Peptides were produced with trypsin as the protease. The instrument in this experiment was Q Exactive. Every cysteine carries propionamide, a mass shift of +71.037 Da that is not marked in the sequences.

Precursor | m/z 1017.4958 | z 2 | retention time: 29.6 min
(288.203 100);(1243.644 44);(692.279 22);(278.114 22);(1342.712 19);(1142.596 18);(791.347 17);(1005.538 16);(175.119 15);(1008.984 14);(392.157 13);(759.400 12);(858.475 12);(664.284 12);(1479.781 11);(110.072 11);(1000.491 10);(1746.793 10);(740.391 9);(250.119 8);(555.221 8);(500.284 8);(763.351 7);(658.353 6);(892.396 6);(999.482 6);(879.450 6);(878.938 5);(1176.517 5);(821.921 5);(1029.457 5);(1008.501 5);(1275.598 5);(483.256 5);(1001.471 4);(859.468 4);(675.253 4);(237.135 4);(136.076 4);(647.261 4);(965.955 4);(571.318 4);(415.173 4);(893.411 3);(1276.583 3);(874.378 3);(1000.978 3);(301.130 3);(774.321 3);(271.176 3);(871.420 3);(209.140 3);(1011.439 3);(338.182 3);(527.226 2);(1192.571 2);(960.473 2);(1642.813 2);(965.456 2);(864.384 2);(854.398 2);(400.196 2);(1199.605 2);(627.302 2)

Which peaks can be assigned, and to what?
175.119 → y1
288.203 → y2
500.284 → y4
571.318 → y5
658.353 → y6
759.400 → y7
858.475 → y8
1005.538 → y9
1142.596 → y10
1243.644 → y11
1342.712 → y12
1479.781 → y13
740.391 → y13²⁺
821.921 → y14²⁺
878.938 → y15²⁺
960.473 → y16²⁺
278.114 → b2
392.157 → b3
555.221 → b4
692.279 → b5
791.347 → b6
892.396 → b7
1029.457 → b8
1176.517 → b9
1275.598 → b10
1746.793 → b15
271.176 → y2-NH3
483.256 → y4-NH3
675.253 → b5-NH3
774.321 → b6-NH3
874.378 → b7-H2O
1011.439 → b8-H2O
250.119 → a2
527.226 → a4
664.284 → a5
763.351 → a6
1008.984 → prec-NH3²⁺
209.140 → internal HV-CO
237.135 → internal HV
301.130 → internal YH
338.182 → internal HVT
400.196 → internal YHV
415.173 → internal NYH
110.072 → imm. H
136.076 → imm. Y

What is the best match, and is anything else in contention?
NYNYHVTHFVTSAPDIR (confidence 0.99)

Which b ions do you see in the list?
b2, b3, b4, b5, b6, b7, b8, b9, b10 and b15.

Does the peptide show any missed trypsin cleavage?
Missed sites: 0.

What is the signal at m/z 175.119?
m/z 175.119 is y1: the last residue (R), charge 1+.

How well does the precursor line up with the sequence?
We calculate m/z 1017.4950, so the error is +0.7 ppm.